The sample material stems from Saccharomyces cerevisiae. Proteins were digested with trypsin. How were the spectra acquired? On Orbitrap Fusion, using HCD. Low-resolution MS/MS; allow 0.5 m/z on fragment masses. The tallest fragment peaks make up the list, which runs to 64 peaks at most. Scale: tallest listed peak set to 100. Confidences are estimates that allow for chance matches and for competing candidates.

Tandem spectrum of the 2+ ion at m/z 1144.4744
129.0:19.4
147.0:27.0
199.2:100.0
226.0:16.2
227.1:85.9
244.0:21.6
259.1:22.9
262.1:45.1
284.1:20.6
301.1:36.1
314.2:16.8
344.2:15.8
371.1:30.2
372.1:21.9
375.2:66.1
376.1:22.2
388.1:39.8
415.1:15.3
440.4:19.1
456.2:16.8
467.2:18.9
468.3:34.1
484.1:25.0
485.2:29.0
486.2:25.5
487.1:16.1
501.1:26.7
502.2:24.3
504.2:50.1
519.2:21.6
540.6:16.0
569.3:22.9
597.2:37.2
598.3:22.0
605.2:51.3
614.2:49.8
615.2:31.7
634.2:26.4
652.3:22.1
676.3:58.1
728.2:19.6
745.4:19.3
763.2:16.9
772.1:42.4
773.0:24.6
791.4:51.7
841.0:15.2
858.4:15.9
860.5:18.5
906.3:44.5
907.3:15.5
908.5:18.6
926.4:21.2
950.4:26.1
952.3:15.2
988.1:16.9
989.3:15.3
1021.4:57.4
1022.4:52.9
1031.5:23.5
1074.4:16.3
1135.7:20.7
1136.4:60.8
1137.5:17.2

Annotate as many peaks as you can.
ion	m/z
y1-H2O	129.0
y1	147.0
a2	199.2
b2	227.1
y2	262.1
b3	314.2
b4	371.1
y3	375.2
y3 M+1	376.1
b5-H2O	467.2
b5-NH3	468.3
b5	485.2
y4	504.2
b6-NH3	597.2
y5	605.2
b6	614.2
y6	676.3
b7-NH3	728.2
b7	745.4
y7	791.4
y8	906.3
y8 M+1	907.3
y17 2+	988.1
y9	1021.4
y18 2+	1031.5
precursor-H2O 2+	1135.7
y10	1136.4
y10 M+1	1137.5

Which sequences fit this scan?
LLSGNEMDEYDDDDATELDK
Match confidence: high

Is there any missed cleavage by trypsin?
No missed cleavages.

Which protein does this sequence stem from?
Chromatin structure-remodeling complex protein RSC58 (RSC58, Q07979), residues 155 to 174.